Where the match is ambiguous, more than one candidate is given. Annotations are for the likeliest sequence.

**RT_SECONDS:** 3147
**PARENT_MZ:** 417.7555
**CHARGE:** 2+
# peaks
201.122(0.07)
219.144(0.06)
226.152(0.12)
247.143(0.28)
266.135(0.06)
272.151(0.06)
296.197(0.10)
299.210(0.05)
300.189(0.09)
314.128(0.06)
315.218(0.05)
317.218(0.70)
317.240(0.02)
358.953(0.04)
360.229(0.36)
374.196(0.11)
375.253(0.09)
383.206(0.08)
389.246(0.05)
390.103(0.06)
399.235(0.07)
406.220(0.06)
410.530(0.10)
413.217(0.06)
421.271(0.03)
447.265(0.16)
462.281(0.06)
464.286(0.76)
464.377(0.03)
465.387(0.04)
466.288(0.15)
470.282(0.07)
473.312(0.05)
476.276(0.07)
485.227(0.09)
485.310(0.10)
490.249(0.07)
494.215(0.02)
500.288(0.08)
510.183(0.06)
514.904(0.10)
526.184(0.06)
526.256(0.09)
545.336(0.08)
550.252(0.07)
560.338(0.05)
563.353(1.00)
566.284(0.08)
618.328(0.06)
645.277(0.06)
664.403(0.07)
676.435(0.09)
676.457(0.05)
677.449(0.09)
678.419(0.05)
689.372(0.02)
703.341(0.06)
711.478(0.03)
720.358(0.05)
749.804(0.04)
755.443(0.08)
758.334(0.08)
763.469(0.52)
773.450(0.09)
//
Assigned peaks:
y3 +IGK 317.218
y4 +F 464.286
y5 +V 563.353
y6 +I 676.435
y7 +S 763.469
y3-NH3 300.189
y4-NH3 447.265
b5-H2O 500.288
internal SI 201.122
internal VF 247.143
internal IVF 360.229
internal IVFI 473.312
Candidates, best first:
1) ASIVFIGK, 0.98
Calculated mass: 833.5011 Da
Error: -5.6 ppm
Intensity explained: 55%
Bond coverage: 5 of 7
Protein match: TonB-dependent Receptor Plug Domain (SAMN05444388_101504, A0A1M5GPF1)
Protein positions: 149-156
Species: Flavobacterium johnsoniae
Neutral mass: 833.496 Da
Residues whose order the peaks leave open: I6-K8

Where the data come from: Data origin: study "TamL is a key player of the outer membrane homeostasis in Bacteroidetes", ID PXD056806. The biological source of the sample is Flavobacterium johnsoniae. Recorded for this sample: medium: CYE medium. Proteins were digested with trypsin. MS/MS acquired on timsTOF Pro.